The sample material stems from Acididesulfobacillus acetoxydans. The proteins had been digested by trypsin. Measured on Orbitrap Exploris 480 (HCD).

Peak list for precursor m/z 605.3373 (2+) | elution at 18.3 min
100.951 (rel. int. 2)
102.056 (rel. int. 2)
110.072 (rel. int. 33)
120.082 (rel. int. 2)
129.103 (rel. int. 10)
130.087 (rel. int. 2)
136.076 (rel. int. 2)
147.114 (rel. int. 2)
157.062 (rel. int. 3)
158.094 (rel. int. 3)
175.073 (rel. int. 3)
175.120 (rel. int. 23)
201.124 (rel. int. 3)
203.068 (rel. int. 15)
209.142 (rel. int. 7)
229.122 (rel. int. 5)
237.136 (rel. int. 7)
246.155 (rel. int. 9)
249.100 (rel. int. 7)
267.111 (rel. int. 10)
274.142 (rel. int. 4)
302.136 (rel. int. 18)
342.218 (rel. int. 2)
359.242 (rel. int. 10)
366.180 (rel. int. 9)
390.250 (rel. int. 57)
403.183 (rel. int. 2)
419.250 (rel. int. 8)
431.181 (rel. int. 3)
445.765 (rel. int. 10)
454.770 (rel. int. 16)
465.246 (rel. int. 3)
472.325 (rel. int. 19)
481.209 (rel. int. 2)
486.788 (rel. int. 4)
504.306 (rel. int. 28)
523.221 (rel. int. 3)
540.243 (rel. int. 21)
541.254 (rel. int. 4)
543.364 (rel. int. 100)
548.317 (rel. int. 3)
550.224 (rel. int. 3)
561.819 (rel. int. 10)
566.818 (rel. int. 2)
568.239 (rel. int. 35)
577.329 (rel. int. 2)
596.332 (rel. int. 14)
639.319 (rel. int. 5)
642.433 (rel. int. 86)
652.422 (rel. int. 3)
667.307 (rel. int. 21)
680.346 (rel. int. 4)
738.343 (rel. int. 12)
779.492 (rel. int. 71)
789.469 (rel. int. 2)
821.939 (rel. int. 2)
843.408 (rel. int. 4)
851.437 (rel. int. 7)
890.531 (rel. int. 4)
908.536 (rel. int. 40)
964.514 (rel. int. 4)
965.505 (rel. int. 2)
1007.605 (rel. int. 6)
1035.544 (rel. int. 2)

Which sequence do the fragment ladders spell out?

Precursor at m/z 605.3373 and 2+, hence neutral mass 1208.660 Da.

y ladder as read from the C-terminus, with water plus a proton (19.018) as the base:
y1 175.120: +156.102 = R
y2 246.155: +71.035 = A
y3 359.242: +113.087 = L/I
y4 472.325: +113.083 = L/I
y5 543.364: +71.039 = A
y6 642.433: +99.069 = V
y7 779.492: +137.059 = H
y8 908.536: +129.044 = E
y9 1007.605: +99.069 = V
Subtract the last y ion from the whole peptide (MH+): 202.06 = a gap (could be A + M, or C + V, or D + S, in either order)

Beginning at a proton (1.007), read the b ions from the N-terminus:
b2 203.068: +202.061 = a gap (could be A + M, or C + V, or D + S, in either order)
b3 302.136: +99.068 = V
b4 431.181: +129.045 = E
b5 568.239: +137.058 = H
b6 667.307: +99.068 = V
b7 738.343: +71.036 = A
b8 851.437: +113.094 = L/I
b9 964.514: +113.077 = L/I
b10 1035.544: +71.030 = A
MH+ minus water minus the last b ion: 156.11 = R

Putting the steps together: <gap 202.061>VEHVALLAR. This is not a full sequence. I and L are not distinguished.

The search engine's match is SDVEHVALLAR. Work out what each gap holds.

202.061 = SD (calculated 202.059)
Peptide mass: 1208.651 Da (calculated).

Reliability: 99%
Peak annotations: 102.056 -> imm E, 110.072 -> imm H, 158.094 -> y1-NH3+, 175.073 -> a2+, 175.120 -> y1+, 203.068 -> b2+, 209.142 -> internal HV-CO, 237.136 -> internal HV, 246.155 -> y2+, 249.100 -> internal EH-H2O, 267.111 -> internal EH, 274.142 -> a3+, 302.136 -> b3+, 342.218 -> y3-NH3+, 359.242 -> y3+, 366.180 -> internal VEH, 390.250 -> y7++, 403.183 -> a4+, 431.181 -> b4+, 445.765 -> y8-H2O++, 454.770 -> y8++, 465.246 -> internal VEHV, 472.325 -> y4+, 481.209 -> internal DVEH, 504.306 -> y9++, 540.243 -> a5+, 543.364 -> y5+, 550.224 -> b5-H2O+, 561.819 -> y10++, 568.239 -> b5+, 596.332 -> p-H2O++, 642.433 -> y6+, 667.307 -> b6+, 738.343 -> b7+, 779.492 -> y7+, 851.437 -> b8+, 890.531 -> y8-H2O+, 908.536 -> y8+, 964.514 -> b9+, 1007.605 -> y9+, 1035.544 -> b10+